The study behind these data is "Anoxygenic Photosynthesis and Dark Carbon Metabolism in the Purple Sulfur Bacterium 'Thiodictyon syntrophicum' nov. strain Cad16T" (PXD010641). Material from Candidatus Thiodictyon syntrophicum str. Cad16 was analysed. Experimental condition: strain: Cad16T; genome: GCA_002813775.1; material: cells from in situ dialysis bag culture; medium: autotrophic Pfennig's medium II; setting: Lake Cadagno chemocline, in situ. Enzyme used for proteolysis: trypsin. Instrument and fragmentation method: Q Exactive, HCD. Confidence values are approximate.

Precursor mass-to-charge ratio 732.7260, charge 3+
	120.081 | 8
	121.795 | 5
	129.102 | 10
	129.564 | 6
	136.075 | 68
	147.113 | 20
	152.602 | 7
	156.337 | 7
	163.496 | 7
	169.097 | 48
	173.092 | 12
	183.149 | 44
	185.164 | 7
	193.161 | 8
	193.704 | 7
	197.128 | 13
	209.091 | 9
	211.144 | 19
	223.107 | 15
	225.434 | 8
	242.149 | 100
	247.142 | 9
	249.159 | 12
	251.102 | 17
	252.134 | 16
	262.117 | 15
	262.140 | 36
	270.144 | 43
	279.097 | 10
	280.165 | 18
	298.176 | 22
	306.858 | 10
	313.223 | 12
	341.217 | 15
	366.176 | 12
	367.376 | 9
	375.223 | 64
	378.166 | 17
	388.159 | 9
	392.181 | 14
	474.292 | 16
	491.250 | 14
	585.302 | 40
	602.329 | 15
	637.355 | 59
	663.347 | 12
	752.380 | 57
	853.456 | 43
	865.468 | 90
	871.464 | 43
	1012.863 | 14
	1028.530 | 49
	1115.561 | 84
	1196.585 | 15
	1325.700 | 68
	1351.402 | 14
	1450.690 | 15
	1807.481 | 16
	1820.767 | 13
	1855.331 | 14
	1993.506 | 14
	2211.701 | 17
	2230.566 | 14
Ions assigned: 147.11 = y1, 262.14 = y2, 375.22 = y3, 474.29 = y4, 637.36 = y5, 752.38 = y6, 865.47 = y7, 1028.53 = y8, 1115.56 = y9, 1325.70 = y11, 663.35 = y11++, 242.15 = b3, 341.22 = b4, 602.33 = b6, 871.46 = b9, 129.10 = y1-H2O, 585.30 = b6-NH3, 853.46 = b9-H2O, 313.22 = a4, 169.10 = internal PA, 173.09 = internal AT, 183.15 = internal PL-CO, 211.14 = internal PL, 223.11 = internal SY-CO, 247.14 = internal VF, 251.10 = internal SY, 252.13 = internal PAT-H2O, 262.12 = internal FN, 270.14 = internal PAT, 279.10 = internal DY, 280.17 = internal PLS-H2O, 298.18 = internal PLS, 378.17 = internal DYV, 392.18 = internal YLD, 491.25 = internal LDYV, 120.08 = immonium F, 136.08 = immonium Y
Interpretation: AGLVFNPATPLSYLDYVLDK
Est. probability: 0.99
Close rivals: none found
Elemental formula: C104H158N22O30
Intensity explained: 82%
Bond coverage: 13 of 19
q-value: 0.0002
Protein's organism: Candidatus Thiodictyon
Precursor neutral mass: 2195.156 Da